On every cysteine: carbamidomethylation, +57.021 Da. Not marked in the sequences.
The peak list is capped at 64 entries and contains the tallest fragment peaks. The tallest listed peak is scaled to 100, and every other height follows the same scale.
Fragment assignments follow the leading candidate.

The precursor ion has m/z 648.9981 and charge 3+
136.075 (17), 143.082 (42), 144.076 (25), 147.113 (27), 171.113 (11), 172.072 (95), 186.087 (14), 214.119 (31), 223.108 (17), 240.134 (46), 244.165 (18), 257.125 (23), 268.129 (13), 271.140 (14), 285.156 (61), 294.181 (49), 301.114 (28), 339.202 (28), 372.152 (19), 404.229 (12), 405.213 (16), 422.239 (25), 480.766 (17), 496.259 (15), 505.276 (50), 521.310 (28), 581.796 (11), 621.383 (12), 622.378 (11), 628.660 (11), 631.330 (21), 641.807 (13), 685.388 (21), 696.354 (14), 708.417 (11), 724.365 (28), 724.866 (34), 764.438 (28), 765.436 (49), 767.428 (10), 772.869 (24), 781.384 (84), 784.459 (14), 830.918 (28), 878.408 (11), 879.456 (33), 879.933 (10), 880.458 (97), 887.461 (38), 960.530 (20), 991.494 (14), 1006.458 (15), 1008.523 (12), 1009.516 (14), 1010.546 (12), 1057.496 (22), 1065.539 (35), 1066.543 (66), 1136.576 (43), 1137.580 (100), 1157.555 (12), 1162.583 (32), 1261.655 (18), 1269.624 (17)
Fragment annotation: y1 +K at 147.11 | y2 +F at 294.18 | y4 +PN at 505.28 | y8 at 960.53 | y8^2+ at 480.77 | y10 +SD at 1162.58 | y10^2+ at 581.80 | y11 +V at 1261.66 | y11^2+ at 631.33 | y13^2+ +GE at 724.37 | y14^2+ +N at 781.38 | y15^2+ +V at 830.92 | y16^2+ +L at 887.46 | b1 +[Carbamyl]-Q at 172.07 | b2 +L at 285.16 | y14-NH3^2+ at 772.87 | b2-NH3 at 268.13 | a1 at 144.08 | internal-VNG at 271.14 | internal-NGE at 301.11 | y13^2+ M+1 at 724.87
Best candidate: [Carbamyl]-QLVNGEVSDERVAPNFK
Estimated confidence: almost certain
Close rivals: nothing close
Modifications: carbamylation on the N-terminus; Chemical formula: C83H133N25O29; Precursor mass error: +1.2 ppm; Share of listed intensity explained: 40%; Taxon: Homo sapiens; Order not fixed by the main ion series: G5-E6, S8-D9, E10-A13, P14-N15

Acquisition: The analysed material came from Homo sapiens. The sample: strain: U2OS; treatment: hydroxyurea; time: 2 h; extract: His10-SUMO-2 conjugate purification (denaturing). For digestion, trypsin was used. The fragmentation method was HCD.